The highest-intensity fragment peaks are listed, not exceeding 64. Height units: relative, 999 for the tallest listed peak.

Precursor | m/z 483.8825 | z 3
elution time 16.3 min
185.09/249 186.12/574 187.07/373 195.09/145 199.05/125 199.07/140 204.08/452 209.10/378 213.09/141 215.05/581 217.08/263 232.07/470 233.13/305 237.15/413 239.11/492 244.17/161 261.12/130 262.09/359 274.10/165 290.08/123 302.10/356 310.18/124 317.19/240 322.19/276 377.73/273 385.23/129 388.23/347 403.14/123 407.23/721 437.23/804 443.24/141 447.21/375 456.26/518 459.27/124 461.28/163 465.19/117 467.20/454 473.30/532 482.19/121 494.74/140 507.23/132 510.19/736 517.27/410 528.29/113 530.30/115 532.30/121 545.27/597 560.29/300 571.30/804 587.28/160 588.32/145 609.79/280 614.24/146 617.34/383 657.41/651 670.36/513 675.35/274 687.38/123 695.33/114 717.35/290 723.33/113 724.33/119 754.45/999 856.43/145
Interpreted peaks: 473.30 (y4), 237.15 (y4^2), 588.32 (y5 +D), 687.38 (y6 +V), 437.23 (y8^2 +GE), 494.74 (y9^2 +D), 545.27 (y10^2 +T), 609.79 (y11^2 +E), 232.07 (b2 +AC(+57.02)), 385.23 (y3-NH3), 456.26 (y4-NH3), 571.30 (y5-NH3), 670.36 (y6-NH3), 856.43 (y8-NH3), 204.08 (a2), 274.10 (int(TDG)), 302.10 (int(DGE)), 403.14 (int(ETDG))
Match: AC(+57.02)ETDGEVDAARR, 99%
PTMs: carbamidomethylation on C2
Calculated monoisotopic mass: 1448.6314 Da
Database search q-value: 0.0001
Source protein: Pre-mRNA-splicing factor Syf1-like N-terminal HAT-repeats domain-containing protein (LMXM_36_4280, E9ATL2)
Protein's organism: Leishmania mexicana
Order not shown by the fragments: A1-C2, G6-E7, A10-R13

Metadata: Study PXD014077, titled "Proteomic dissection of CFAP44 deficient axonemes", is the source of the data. organism=Leishmania mexicana MHOM/GT/2001/U1103. The study asks how loss of the axonemal protein CFAP44 changes the protein composition of the Leishmania mexicana flagellar axoneme. Flagellar skeletons were purified from CFAP44 knockout promastigotes and the parental Cas9 T7 line and compared by label-free quantitative proteomics. Recorded for this sample: strain: MHOM/GT/2001/U1103 Cas9 T7; material: flagellar skeletons (axonemes) of promastigotes; genotype: parental (Cas9 T7); extract: detergent- and salt-insoluble flagellar skeleton fraction. The proteins were cleaved with trypsin. How were the spectra acquired? On Q Exactive, using HCD.